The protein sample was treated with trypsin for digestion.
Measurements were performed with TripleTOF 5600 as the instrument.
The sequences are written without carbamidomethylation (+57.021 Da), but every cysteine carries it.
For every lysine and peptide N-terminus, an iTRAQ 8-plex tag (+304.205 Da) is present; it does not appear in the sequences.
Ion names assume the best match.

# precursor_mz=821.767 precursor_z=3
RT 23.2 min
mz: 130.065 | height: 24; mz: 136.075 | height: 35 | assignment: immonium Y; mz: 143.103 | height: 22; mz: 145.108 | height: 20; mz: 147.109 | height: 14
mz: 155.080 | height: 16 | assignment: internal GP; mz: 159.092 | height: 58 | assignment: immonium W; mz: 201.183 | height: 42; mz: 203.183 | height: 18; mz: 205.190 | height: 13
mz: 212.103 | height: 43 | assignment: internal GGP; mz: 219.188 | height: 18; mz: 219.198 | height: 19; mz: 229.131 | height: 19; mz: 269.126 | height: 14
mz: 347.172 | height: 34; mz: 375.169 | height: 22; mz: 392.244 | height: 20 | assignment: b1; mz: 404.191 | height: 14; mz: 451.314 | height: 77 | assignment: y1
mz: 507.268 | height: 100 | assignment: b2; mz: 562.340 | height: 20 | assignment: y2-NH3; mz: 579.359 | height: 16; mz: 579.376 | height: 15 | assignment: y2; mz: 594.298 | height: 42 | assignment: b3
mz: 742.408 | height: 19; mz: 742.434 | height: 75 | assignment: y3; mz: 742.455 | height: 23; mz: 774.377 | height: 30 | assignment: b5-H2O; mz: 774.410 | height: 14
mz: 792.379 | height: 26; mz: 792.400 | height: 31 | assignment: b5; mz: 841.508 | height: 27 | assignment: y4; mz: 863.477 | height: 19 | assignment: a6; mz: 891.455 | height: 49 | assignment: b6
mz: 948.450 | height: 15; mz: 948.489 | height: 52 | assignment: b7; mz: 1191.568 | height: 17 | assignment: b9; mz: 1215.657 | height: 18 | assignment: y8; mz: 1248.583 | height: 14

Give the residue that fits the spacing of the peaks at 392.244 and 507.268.
The residue matching the gap of 115.024 is aspartate (D), residue mass 115.027.

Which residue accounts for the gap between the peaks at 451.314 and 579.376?
Observed difference: 128.062. Matching residue: glutamine (Q). Residue mass: 128.059.

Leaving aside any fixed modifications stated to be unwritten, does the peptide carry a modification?
No modifications to list.

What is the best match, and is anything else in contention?
SDSPTVGWGGPGGYVYQK (very strong)

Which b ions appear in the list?
b1, b2, b3, b5, b6, b7 and b9.

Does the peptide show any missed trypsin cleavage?
None were missed.